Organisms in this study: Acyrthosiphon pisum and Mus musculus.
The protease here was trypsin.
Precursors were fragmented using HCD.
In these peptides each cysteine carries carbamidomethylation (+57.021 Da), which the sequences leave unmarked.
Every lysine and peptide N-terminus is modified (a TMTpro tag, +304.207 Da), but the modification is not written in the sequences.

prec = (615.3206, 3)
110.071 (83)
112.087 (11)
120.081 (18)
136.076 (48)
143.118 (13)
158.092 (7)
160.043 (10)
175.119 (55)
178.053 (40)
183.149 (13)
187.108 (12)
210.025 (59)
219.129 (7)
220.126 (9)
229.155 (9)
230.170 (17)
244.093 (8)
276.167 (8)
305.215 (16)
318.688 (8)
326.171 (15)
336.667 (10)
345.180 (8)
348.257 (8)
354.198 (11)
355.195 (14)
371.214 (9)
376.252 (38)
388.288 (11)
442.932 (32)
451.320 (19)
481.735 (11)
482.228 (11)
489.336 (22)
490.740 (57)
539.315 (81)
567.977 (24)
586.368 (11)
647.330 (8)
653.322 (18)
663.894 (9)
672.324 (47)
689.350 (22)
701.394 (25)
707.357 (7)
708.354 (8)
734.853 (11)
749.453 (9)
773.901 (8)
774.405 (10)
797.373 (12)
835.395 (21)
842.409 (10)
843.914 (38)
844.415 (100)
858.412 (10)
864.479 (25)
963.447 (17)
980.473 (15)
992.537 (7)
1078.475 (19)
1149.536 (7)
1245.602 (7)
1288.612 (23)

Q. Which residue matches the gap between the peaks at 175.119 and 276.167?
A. That is a gap of 101.048, so it matches threonine (T) (residue mass 101.048).

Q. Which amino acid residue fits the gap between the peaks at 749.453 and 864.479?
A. gap=115.026; residue=aspartate (D); residue mass=115.027

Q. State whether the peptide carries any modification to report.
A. No, there is none to report.

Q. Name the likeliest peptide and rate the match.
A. AYPIDQYPCRTR
Confidence in the match: 0.99

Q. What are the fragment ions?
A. 539.315 [b2], 490.740 [y7++], 175.119 [y1], 136.076 [imm Y], 672.324 [y5-NH3], 376.252 [b1], 864.479 [b5], 1288.612 [y10-NH3], 689.350 [y5], 835.395 [y6-NH3], 1078.475 [y8-NH3], 653.322 [y10++], 963.447 [y7-NH3], 305.215 [intact tag], 326.171 [int(PID)], 980.473 [y7], 112.087 [imm R-NH3], 734.853 [y11++], 481.735 [y7-H2O++], 482.228 [y7-NH3++], 336.667 [y5-NH3++], 749.453 [b4], 276.167 [y2], 345.180 [y5++], 244.093 [int(DQ)], 348.257 [a1], 992.537 [b6], 158.092 [y1-NH3]

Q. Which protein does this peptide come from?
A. Urocanate hydratase (Uroc1, Q8VC12, Mus musculus), residues 87 to 98.